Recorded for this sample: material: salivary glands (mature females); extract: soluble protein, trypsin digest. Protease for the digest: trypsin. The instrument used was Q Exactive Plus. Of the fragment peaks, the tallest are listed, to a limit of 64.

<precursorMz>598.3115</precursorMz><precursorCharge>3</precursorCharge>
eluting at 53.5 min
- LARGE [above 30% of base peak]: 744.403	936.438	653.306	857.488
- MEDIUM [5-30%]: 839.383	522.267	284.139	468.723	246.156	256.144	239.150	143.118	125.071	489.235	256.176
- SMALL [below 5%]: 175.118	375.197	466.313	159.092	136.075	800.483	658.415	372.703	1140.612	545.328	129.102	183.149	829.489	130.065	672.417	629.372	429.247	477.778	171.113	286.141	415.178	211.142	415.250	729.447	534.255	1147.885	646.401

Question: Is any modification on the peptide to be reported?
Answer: Negative.

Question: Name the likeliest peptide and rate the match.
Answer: VRPLYDIPWMFEAR
Reliability: 99%
Runners-up: none close

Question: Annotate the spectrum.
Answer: y1 (175.118), y2 (246.156), y3 (375.197), y4 (522.267), y5 (653.306), y6 (839.383), y7 (936.438), y7^2+ (468.723), b2 (256.176), b4 (466.313), b5 (629.372), b6 (744.403), b6^2+ (372.703), b7 (857.488), b7^2+ (429.247), b8^2+ (477.778), b9 (1140.612), b2-NH3 (239.150), a7 (829.489), internal-PL-CO (183.149), internal-PL (211.142), internal-PW-CO (256.144), internal-PW (284.139), internal-PWM (415.178), internal-PLYD (489.235), imm. Y (136.075), imm. W (159.092)

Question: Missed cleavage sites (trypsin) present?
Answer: Count: 0.

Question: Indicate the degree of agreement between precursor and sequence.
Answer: The theoretical m/z is 598.3116, which gives an error of -0.2 ppm.

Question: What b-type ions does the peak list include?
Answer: b2, b4, b5, b6, b7, b8 and b9.

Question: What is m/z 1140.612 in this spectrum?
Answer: The annotation at m/z 1140.612 is b9, which stands for the first 9 residues (VRPLYDIPW), charge 1+.